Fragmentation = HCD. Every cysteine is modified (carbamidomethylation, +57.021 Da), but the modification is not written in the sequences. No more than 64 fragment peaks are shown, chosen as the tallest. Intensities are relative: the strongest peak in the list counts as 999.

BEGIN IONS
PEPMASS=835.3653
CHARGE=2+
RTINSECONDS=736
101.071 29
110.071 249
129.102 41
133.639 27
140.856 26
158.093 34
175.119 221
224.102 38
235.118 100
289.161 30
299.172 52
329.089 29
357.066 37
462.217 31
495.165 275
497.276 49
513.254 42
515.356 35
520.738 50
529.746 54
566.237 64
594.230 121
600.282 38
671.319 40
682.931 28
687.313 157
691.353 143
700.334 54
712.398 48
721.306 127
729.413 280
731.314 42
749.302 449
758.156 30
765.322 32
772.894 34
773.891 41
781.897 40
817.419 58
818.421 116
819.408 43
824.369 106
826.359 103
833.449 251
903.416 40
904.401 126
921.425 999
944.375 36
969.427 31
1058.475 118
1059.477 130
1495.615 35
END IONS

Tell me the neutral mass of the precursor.
1668.716 Da, calculated as (m/z − 1.00728) × 2.

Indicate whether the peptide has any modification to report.
Yes, report cyclisation to pyroglutamate on the N-terminus.

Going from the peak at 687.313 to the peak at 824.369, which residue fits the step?
The gap comes to 137.056. The residue that fits is histidine (H), residue mass 137.059.

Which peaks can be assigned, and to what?
175.119 -> y1; 289.161 -> y2; 513.254 -> y4; 600.282 -> y5; 687.313 -> y6; 824.369 -> y7; 921.425 -> y8; 1058.475 -> y9; 529.746 -> y9++; 671.319 -> y12++; 329.089 -> b3; 749.302 -> b7; 1495.615 -> b14; 158.093 -> y1-NH3; 903.416 -> y8-H2O; 904.401 -> y8-NH3; 520.738 -> y9-H2O++; 495.165 -> b5-H2O; 594.230 -> b6-H2O; 721.306 -> a7; 826.359 -> prec-H2O++; 235.118 -> internal HP; 101.071 -> imm. Q; 110.071 -> imm. H; 1059.477 -> y9 iso1

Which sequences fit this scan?
[-17.0265]-QCGPSVHPHSSHSNR (99%)

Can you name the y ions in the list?
y1, y2, y4, y5, y6, y7, y8, y9 and y12.

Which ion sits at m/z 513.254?
The ion y4 accounts for m/z 513.254: the last 4 residues (HSNR), charge 1+.